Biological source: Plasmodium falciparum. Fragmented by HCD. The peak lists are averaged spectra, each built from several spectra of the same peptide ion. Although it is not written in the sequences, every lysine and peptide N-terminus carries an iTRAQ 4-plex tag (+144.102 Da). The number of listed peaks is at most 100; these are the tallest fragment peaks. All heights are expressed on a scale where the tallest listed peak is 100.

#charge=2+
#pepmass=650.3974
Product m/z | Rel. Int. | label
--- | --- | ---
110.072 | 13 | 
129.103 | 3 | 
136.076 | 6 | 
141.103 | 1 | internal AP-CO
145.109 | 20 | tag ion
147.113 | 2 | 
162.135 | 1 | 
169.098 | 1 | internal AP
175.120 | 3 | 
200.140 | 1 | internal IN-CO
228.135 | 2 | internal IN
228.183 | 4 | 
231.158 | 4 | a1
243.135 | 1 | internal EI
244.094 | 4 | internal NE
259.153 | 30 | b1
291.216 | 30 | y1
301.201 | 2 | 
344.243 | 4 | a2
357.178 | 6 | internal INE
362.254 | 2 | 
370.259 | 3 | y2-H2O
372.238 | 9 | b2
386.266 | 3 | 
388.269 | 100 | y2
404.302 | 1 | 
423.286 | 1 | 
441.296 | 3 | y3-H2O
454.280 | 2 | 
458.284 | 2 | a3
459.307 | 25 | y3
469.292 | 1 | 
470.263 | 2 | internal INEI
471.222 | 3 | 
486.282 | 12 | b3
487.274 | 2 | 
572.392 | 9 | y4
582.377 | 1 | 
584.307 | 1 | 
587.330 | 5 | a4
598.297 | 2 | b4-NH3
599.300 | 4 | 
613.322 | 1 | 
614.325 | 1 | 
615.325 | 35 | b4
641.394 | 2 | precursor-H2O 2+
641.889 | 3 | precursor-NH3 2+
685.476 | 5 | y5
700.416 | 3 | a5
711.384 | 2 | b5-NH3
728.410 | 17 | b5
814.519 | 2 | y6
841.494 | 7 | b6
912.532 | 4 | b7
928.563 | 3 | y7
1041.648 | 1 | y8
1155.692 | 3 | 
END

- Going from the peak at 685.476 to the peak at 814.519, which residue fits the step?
  That is a gap of 129.043, so it matches glutamate (E) (residue mass 129.043).

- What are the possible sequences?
  1) NINEIIAPK, probability 0.99

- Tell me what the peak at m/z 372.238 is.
  Ion: b2. m/z: 372.238. Corresponds to the first 2 residues (NI), charge 1+.

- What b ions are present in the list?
  b1, b2, b3, b4, b5, b6 and b7.